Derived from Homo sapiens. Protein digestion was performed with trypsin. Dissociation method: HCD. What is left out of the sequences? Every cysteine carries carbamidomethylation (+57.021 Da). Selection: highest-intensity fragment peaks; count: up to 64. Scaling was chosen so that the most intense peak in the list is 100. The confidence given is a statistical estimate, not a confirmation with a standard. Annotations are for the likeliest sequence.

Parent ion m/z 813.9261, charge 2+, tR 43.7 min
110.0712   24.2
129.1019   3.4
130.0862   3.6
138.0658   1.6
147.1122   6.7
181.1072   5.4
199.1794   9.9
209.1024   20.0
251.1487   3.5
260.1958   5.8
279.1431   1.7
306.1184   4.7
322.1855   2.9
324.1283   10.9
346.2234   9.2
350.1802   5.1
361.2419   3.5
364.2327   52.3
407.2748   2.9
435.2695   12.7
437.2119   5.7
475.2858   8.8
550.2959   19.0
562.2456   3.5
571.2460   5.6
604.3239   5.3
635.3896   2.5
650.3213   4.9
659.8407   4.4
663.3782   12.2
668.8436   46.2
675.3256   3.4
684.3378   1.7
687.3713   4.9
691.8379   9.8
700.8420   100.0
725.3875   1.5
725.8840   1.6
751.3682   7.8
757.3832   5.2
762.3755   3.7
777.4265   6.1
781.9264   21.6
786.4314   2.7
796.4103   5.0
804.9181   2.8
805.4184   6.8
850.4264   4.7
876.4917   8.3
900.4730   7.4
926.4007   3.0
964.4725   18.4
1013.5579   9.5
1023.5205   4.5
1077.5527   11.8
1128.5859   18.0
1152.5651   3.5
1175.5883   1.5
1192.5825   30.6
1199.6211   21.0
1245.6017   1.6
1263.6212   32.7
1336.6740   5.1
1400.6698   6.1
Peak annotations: y1 +K = 147.11 | y2 +I = 260.20 | y3 +T = 361.24 | y4 +N = 475.29 | y5 +E = 604.32 | y6 +M[+15.9949] = 751.37 | y7 +V = 850.43 | y8 +N = 964.47 | y9 +I = 1077.55 | y10 +D = 1192.58 | y11 +A = 1263.62 | y12 +H = 1400.67 | y12^2+ = 700.84 | y13^2+ +I = 757.38 | b3 +LIH = 364.23 | b4 +A = 435.27 | b5 +D = 550.30 | b6 +I = 663.38 | b7 +N = 777.43 | b8 +V = 876.49 | b9 +M[+15.9949] = 1023.52 | b10 +E = 1152.57 | b12^2+ +NT = 684.34 | y1-H2O = 129.10 | y1-NH3 = 130.09 | y7-CH4SO = 786.43 | y8-CH4SO = 900.47 | y9-CH4SO = 1013.56 | y10-CH4SO = 1128.59 | y11-CH4SO = 1199.62 | y11-H2O = 1245.60 | y12-CH4SO = 1336.67 | y12-CH4SO^2+ = 668.84 | y12-H2O^2+ = 691.84 | y13-CH4SO^2+ = 725.39 | b3-H2O = 346.22 | b12-H2O^2+ = 675.33 | a2 = 199.18 | a4 = 407.27 | precursor-CH4SO^2+ = 781.93 | precursor-H2O^2+ = 804.92 | precursor-NH3^2+ = 805.42 | internal HA-CO = 181.11 | internal HA = 209.10 | internal IH = 251.15 | internal IHA = 322.19 | internal HAD = 324.13 | internal IHAD = 437.21 | imm H = 110.07 | y13-CH4SO^2+ iso1 = 725.88
Proposed peptide: LIHADINVM[+15.9949]ENTIK
Estimated probability: 0.99
Modified residues: oxidation on M9
Calculated monoisotopic mass: 1625.8447 Da
Precursor mass error: -4.3 ppm
Protein's organism: Homo sapiens
Order not shown by the fragments: none